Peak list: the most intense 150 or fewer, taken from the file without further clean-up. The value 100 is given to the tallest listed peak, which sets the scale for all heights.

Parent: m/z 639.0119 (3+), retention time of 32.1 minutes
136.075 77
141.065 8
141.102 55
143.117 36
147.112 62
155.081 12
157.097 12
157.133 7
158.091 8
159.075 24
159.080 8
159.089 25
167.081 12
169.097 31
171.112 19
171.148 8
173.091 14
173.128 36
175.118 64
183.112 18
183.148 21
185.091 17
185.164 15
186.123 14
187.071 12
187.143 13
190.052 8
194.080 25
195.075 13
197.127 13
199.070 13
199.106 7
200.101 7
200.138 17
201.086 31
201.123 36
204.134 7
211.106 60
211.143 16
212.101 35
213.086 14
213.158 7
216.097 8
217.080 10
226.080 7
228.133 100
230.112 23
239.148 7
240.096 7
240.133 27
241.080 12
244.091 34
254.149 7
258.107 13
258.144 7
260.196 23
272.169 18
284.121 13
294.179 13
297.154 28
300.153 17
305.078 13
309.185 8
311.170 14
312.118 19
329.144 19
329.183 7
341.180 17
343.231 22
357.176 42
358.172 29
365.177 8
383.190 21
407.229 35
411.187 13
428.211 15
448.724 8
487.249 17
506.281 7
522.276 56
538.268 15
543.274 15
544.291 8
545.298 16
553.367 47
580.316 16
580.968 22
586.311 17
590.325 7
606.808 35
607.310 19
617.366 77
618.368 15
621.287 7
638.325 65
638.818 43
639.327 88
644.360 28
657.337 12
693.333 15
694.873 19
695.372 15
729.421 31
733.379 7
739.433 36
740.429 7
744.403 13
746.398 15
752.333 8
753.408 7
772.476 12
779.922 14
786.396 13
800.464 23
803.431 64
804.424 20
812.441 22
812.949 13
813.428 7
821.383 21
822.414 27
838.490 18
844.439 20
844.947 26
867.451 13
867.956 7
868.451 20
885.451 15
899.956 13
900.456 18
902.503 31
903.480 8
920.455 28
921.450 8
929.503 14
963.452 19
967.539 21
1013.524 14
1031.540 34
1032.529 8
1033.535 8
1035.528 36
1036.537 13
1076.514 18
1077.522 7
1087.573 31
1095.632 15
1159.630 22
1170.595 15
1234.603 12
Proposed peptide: VQEAVTQKEVGEPIM(ox)IK - 99%
PTMs: oxidation on M15
Elemental formula: C83H143N21O28S
Precursor mass error: +0.3 ppm
Share of listed intensity explained: 34%
Backbone bonds with an ion: 13 of 16
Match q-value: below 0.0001
Protein's organism: Phaeodactylum tricornutum
Measured neutral mass: 1914.014 Da
Annotated peaks: 147.112 (y1) | 260.196 (y2) | 407.229 (y3) | 617.366 (y5) | 309.185 (y5++) | 746.398 (y6) | 803.431 (y7) | 902.503 (y8) | 1031.540 (y9) | 1159.630 (y10) | 580.316 (y10++) | 694.873 (y12++) | 744.403 (y13++) | 779.922 (y14++) | 844.439 (y15++) | 228.133 (b2) | 357.176 (b3) | 428.211 (b4) | 1013.524 (b9) | 343.231 (y3-CH4SO) | 553.367 (y5-CH4SO) | 739.433 (y7-CH4SO) | 786.396 (y7-NH3) | 967.539 (y9-CH4SO) | 1095.632 (y10-CH4SO) | 899.956 (y16-NH3++) | 211.106 (b2-NH3) | 411.187 (b4-NH3) | 867.451 (b8-NH3) | 200.138 (a2) | 329.183 (a3) | 284.121 (GEP internal) | 300.153 (EAV internal) | 329.144 (QEA internal) | 383.190 (VGEP internal) | 487.249 (TQKE internal) | 618.368 (y5 iso1) | 695.372 (y12++ iso1) | 844.947 (y15++ iso1) | 900.456 (y16-NH3++ iso1)

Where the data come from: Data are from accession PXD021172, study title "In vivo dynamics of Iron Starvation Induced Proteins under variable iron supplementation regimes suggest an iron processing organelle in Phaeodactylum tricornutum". Sample: Phaeodactylum tricornutum. Sample details: material: cells. Enzyme: trypsin. The spectra were recorded on Q Exactive Plus.